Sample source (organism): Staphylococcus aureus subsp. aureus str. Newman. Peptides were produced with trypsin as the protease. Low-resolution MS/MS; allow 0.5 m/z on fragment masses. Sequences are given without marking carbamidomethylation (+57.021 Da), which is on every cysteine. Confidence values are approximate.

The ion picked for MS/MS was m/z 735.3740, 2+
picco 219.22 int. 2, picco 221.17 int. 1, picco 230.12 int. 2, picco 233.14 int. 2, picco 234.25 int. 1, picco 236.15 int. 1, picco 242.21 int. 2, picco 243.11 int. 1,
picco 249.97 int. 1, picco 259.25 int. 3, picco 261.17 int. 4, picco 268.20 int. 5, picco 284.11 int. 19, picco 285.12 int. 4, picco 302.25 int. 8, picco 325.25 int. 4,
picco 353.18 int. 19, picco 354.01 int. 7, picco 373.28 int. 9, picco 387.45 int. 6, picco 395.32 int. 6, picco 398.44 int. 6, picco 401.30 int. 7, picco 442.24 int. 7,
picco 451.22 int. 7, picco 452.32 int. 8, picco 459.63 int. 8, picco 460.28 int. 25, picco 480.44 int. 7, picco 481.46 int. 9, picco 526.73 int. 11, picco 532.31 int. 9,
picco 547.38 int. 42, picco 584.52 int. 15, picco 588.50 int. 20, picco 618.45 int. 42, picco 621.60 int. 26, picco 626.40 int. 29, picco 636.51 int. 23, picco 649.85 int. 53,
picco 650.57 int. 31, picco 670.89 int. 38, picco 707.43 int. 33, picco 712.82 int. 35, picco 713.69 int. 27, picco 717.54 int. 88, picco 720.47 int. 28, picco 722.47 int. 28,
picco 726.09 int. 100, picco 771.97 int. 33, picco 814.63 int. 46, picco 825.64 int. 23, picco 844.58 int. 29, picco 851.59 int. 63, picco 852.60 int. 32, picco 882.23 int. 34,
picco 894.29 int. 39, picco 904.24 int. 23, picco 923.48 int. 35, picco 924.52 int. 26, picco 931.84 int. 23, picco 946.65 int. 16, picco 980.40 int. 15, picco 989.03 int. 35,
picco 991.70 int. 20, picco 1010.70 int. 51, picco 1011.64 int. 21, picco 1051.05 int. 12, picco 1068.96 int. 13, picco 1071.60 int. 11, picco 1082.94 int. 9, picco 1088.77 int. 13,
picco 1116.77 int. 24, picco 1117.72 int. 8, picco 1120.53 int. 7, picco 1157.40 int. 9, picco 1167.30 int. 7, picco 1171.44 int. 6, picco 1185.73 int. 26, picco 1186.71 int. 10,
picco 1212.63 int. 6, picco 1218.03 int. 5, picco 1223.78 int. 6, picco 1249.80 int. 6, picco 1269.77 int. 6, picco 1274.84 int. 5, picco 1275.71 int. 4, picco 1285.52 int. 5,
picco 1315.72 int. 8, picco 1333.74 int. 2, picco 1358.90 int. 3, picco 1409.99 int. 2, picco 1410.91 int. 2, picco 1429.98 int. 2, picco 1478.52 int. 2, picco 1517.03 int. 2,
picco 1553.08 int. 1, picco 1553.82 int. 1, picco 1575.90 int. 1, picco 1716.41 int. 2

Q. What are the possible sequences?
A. GYEEFIIASSAFK[Label:13C(6)15N(2)]
Conf.: 0.99

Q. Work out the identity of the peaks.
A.
ion	m/z
y2	302.25
y3	373.28
y4	460.28
y5	547.38
y6	618.45
y8	844.58
y9	991.70
y10	1120.53
y11	1249.80
b2	221.17
b5	626.40
b8	923.48
b9	1010.70
b12	1315.72
y4-H2O	442.24
a4	451.22
parent-H2O++	726.09
b8 M+1	924.52
b9 M+1	1011.64

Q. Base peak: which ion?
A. What appears at m/z 726.09 is parent-H2O++, namely the whole peptide after loss of water.

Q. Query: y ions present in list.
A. y2, y3, y4, y5, y6, y8, y9, y10 and y11.

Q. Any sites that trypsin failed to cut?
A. None were missed.

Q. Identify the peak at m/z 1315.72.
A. Ion: b12. m/z: 1315.72. Corresponds to the first 12 residues (GYEEFIIASSAF), charge 1+.